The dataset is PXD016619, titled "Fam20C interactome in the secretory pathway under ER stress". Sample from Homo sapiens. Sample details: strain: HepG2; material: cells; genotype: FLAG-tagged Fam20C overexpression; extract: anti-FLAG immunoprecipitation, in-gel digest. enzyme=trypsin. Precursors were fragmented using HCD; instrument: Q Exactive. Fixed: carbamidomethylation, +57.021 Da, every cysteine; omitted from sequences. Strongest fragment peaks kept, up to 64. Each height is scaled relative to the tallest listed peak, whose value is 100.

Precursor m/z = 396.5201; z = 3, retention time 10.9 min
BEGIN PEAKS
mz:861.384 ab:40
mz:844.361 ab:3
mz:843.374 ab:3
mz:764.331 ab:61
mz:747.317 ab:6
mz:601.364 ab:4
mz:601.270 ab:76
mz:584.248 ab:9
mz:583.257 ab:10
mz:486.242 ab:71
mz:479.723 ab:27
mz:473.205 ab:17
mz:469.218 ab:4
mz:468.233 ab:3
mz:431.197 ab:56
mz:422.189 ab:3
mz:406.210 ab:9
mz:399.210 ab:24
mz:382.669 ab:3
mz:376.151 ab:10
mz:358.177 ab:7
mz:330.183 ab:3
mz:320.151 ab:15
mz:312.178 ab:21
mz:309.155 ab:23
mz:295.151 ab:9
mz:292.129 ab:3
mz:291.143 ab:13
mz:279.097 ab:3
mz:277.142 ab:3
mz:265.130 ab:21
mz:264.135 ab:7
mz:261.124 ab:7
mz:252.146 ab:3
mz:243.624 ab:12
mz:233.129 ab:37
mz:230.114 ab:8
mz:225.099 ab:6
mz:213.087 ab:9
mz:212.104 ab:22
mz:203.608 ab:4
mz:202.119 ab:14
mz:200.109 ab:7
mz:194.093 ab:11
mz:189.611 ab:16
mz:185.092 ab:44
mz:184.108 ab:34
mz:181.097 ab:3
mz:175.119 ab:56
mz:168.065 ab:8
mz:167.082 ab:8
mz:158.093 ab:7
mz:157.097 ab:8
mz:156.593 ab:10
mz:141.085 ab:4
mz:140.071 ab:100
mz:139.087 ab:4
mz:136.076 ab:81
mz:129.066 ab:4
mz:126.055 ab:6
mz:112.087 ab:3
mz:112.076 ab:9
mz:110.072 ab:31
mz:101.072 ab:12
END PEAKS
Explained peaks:
- 136.076: imm(Y)
- 601.270: y5
- 486.242: y4
- 764.331: y6
- 175.119: y1
- 431.197: y7++
- 861.384: y7
- 233.129: int. PY-CO
- 110.072: imm(H)
- 479.723: y8++
- 399.210: y3
- 309.155: b3-H2O
- 212.104: b2-H2O
- 312.178: y2
- 473.205: int. PPYD
- 320.151: y8+++
- 202.119: a2
- 243.624: y4++
- 101.072: a1
- 156.593: y2++
- 583.257: y5-H2O
- 376.151: int. PYD
- 213.087: b2-NH3
- 406.210: b4-H2O
- 295.151: y2-NH3
- 584.248: y5-NH3
- 230.114: b2
- 200.109: y3++
- 261.124: int. PY
- 358.177: int. PPY
- 158.093: y1-NH3
- 225.099: int. SH
- 469.218: y4-NH3
- 382.669: y6++
- 843.374: y7-H2O
- 422.189: y7-H2O++
- 844.361: y7-NH3
- 112.087: imm(R-NH3)
- 279.097: int. YD
- 292.129: y5-H2O++
- 468.233: y4-H2O
Proposed peptides:
* QTPPYDSSHR	0.99
Calculated monoisotopic mass: 1186.5367 Da
Mass error: +1.5 ppm
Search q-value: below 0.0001
Source protein: Extracellular serine/threonine protein kinase FAM20C (FAM20C, Q8IXL6)
Location: 431-440
Neutral mass: 1186.538 Da
Residues whose order the peaks leave open: Q1-T2